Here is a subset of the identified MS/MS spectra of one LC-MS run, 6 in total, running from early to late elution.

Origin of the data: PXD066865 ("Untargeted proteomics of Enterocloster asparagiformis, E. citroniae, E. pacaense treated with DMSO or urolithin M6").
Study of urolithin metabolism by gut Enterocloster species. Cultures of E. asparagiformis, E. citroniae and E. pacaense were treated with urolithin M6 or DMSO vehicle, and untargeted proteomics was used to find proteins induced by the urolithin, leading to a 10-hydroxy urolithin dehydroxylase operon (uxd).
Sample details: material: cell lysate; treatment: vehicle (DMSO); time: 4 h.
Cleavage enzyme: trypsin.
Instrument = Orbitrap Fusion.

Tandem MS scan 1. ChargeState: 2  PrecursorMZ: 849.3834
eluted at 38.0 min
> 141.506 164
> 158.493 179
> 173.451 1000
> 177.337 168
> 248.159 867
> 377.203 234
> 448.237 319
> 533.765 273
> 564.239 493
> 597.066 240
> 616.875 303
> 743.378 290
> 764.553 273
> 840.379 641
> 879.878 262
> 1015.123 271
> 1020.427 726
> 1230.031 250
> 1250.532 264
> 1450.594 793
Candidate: YREDGGQVDETAETK (prob. 90%)
Peak assignments:
248.16 y2
377.20 y3
448.24 y4
564.24 b4
840.38 prec-H2O^2+
1020.43 b9
1250.53 b11
1450.59 b13

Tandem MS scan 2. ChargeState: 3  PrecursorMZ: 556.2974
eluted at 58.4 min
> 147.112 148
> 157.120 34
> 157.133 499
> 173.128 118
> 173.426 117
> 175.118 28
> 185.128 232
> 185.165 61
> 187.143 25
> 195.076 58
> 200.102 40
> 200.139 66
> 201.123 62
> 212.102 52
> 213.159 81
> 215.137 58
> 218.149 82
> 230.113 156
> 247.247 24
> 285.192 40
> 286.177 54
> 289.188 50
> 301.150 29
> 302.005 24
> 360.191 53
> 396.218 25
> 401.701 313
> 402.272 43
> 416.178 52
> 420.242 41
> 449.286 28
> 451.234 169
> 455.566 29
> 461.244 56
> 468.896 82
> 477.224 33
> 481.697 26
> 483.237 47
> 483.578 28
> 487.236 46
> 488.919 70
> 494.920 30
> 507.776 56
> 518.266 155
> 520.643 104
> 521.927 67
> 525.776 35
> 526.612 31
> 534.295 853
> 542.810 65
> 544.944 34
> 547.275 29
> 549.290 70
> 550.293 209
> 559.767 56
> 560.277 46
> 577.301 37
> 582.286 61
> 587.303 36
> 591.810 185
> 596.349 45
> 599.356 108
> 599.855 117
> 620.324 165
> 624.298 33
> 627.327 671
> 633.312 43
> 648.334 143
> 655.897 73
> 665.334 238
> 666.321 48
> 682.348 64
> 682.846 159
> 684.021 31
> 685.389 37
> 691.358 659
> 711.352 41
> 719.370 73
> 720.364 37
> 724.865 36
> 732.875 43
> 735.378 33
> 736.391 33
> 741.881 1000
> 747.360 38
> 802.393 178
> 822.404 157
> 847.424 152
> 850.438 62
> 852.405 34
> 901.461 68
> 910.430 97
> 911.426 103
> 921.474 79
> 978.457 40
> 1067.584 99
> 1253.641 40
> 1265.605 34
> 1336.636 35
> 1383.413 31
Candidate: ALTQADPERGPELAAK (prob. 99%)
Peak assignments:
147.11 y1
157.13 a2
185.13 b2
187.14 int. LT-CO
200.10 int. QA
200.14 y2-H2O
201.12 y2-NH3
212.10 int. TQ-H2O
215.14 int. LT
218.15 y2
230.11 int. TQ
286.18 b3
289.19 y3
301.15 int. TQA
396.22 b4-H2O
402.27 y4
416.18 int. TQAD
461.24 y13^3+
483.24 b9-NH3^2+
494.92 y14^3+
525.78 y10-NH3^2+
534.30 y10^2+
550.29 prec-H2O^3+
560.28 b11-NH3^2+
582.29 b6-H2O
591.81 y11^2+
624.30 b12-H2O^2+
627.33 y12^2+
633.31 b12^2+
666.32 int. PERGPE
682.35 y13-H2O^2+
682.85 y13-NH3^2+
685.39 y7
691.36 y13^2+
732.88 y14-H2O^2+
741.88 y14^2+
1067.58 y10
1253.64 y12
1265.61 b12

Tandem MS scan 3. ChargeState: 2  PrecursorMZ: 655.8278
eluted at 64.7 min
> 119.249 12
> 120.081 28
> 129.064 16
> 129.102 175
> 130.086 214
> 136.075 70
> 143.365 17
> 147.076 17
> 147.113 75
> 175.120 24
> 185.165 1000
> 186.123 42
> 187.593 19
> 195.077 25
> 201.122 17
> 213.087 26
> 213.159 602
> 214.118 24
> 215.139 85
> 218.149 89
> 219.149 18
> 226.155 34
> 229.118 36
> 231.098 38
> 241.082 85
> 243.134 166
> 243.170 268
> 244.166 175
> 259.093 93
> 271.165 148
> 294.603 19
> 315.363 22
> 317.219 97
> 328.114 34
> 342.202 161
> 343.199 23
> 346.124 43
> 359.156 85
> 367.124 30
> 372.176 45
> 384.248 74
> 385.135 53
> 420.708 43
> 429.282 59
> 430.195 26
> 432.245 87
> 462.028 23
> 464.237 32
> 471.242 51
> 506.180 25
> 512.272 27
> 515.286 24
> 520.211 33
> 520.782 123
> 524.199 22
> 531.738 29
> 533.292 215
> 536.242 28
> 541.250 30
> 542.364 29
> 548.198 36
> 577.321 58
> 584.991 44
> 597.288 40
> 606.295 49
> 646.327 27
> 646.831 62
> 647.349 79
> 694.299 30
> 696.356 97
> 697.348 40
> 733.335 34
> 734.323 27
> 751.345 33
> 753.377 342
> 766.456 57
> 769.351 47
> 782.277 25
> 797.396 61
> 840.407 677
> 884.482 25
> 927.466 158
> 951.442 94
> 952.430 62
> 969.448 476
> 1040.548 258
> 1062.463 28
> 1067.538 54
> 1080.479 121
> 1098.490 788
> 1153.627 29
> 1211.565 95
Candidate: VLEESGYTDVAK (prob. 99%)
Peak assignments:
129.10 y1-H2O
130.09 y1-NH3
136.08 Imm-Y
147.11 y1
185.17 a2
201.12 y2-NH3
213.16 b2
215.14 int. LE-CO
218.15 y2
231.10 int. EE-CO
241.08 int. EE-H2O
243.13 int. LE
259.09 int. EE
317.22 y3
328.11 int. EES-H2O
342.20 b3
346.12 int. EES
372.18 int. LEE
420.71 y8^2+
432.25 y4
471.24 b4
515.29 y5-H2O
533.29 y5
597.29 b6-H2O
606.30 y11^2+
696.36 y6
753.38 y7
840.41 y8
951.44 y9-H2O
952.43 y9-NH3
969.45 y9
1080.48 y10-H2O
1098.49 y10

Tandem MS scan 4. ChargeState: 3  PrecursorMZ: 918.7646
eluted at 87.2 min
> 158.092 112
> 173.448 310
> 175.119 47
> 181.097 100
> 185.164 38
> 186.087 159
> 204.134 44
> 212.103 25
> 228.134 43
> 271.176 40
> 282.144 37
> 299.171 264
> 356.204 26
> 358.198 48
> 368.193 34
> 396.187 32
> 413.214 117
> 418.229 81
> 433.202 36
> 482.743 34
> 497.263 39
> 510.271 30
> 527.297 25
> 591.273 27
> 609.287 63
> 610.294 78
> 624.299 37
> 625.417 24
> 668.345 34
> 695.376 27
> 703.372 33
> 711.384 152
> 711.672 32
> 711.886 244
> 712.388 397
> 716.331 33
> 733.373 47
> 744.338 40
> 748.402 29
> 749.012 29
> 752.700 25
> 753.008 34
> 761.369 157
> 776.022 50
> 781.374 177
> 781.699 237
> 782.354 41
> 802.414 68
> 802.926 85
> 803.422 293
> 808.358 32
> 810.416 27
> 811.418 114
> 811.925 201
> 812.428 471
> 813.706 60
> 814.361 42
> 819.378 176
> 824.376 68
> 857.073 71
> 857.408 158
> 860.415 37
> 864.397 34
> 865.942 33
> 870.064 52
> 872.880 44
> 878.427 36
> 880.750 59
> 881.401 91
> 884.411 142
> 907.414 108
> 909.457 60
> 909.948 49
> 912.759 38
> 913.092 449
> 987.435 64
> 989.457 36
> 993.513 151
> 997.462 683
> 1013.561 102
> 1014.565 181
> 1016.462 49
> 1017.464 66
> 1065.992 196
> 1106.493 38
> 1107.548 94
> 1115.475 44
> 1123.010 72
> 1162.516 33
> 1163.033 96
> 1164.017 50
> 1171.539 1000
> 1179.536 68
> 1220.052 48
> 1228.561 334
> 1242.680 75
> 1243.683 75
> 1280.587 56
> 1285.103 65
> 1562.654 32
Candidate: NALNPNHPC[+58.0055]ERGSAQNPDIFFQAR (prob. 90%)
Peak assignments:
158.09 a2
175.12 y1
186.09 b2
212.10 int. NP
228.13 int. LN
271.18 a3
282.14 b3-NH3
299.17 b3
356.20 y3-H2O
396.19 b4-NH3
413.21 b4
497.26 y8^2+
510.27 b5
668.35 y5
733.37 a7
744.34 b7-NH3
761.37 b7
819.38 y21^3+
824.38 b15^2+
857.07 y22^3+
857.41 y22^3+ iso1
872.88 b16-NH3^2+
880.75 y23^3+
881.40 b16^2+
912.76 prec-H2O^3+
913.09 prec-NH3^3+
987.44 b18^2+
993.51 y8
997.46 y17^2+
1065.99 y18^2+
1107.55 y9
1123.01 y19^2+
1163.03 y20-NH3^2+
1171.54 y20^2+
1220.05 y21-NH3^2+
1228.56 y21^2+
1285.10 y22^2+

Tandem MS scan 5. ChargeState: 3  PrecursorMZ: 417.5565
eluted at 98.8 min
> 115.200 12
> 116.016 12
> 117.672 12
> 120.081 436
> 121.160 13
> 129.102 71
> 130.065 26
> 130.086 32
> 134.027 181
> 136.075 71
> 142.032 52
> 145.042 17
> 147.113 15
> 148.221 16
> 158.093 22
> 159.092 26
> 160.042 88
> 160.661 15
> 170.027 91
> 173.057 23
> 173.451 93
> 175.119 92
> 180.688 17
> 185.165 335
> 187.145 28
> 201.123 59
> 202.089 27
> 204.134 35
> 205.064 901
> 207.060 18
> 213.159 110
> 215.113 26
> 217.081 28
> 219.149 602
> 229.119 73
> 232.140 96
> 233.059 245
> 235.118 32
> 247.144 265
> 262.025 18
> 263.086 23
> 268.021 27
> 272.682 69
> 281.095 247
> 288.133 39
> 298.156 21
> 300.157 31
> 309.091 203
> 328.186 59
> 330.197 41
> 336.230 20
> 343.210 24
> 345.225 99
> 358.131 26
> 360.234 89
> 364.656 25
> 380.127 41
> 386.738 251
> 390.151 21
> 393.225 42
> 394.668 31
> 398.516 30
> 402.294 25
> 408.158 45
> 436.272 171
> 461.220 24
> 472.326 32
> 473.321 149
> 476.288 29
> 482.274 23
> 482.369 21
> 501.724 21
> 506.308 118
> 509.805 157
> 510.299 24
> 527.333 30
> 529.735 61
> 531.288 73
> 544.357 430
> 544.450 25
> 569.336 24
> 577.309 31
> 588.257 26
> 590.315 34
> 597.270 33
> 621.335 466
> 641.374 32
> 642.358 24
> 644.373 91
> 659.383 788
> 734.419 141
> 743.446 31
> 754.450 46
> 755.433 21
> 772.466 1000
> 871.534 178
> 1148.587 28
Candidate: AC[+58.0055]FVLDAIRGK (prob. 90%)
Peak assignments:
120.08 Imm-F
129.10 y1-H2O
130.09 y1-NH3
147.11 y1
201.12 int. LD-CO
204.13 y2
205.06 a2
219.15 int. FV-CO
229.12 int. LD
233.06 b2
247.14 int. FV
272.68 y5^2+
281.10 int. C[+58.0055]F-CO
300.16 int. LDA
309.09 int. C[+58.0055]F
330.20 y6^2+
343.21 y3-NH3
360.23 y3
380.13 b3
386.74 y7^2+
408.16 int. C[+58.0055]FV
436.27 y8^2+
473.32 y4
509.81 y9^2+
527.33 y5-NH3
544.36 y5
590.32 y10^2+
641.37 y6-H2O
642.36 y6-NH3
659.38 y6
754.45 y7-H2O
755.43 y7-NH3
772.47 y7
871.53 y8
Further peaks fit a co-eluting peptide: VLDLFAR, 2+, precursor 417.25. Ions: y1 175.12, b2 213.16, b3 328.19, y3 393.23, y4 506.31, y5 621.34, y6 734.42

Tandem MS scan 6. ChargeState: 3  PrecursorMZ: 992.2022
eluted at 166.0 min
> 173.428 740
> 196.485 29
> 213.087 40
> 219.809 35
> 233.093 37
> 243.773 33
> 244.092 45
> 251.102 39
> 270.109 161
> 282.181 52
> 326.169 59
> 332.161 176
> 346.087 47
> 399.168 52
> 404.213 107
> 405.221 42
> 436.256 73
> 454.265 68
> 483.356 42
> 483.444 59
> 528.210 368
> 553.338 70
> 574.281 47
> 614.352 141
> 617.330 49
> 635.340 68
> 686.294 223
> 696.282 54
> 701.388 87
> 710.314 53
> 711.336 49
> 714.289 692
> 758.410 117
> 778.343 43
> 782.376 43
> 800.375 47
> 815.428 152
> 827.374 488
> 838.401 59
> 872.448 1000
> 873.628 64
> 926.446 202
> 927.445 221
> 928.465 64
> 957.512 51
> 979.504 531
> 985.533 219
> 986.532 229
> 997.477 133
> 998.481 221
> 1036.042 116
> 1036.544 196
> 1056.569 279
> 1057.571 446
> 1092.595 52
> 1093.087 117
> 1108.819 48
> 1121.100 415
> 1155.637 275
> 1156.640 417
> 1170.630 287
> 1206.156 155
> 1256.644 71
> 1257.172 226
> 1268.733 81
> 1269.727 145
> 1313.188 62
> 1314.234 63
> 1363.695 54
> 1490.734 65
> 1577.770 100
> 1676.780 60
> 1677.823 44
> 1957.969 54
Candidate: YSVLTAVGLLPIAVSGADIDKLMEGAASGR (prob. 90%)
Peak assignments:
233.09 b2-H2O
244.09 int. GAD
251.10 b2
282.18 int. PIA
332.16 b3-H2O
617.33 b6-H2O
635.34 b6
778.34 y8
979.50 y20^2+
986.53 prec-NH3^3+
1036.04 y21^2+
1036.54 y21^2+ iso1
1092.60 y22^2+
1093.09 y22^2+ iso1
1121.10 y23^2+
1155.64 b23-H2O^2+
1170.63 y24^2+
1206.16 y25^2+
1363.70 b28-NH3^2+
1490.73 y15
1577.77 y16
1957.97 y20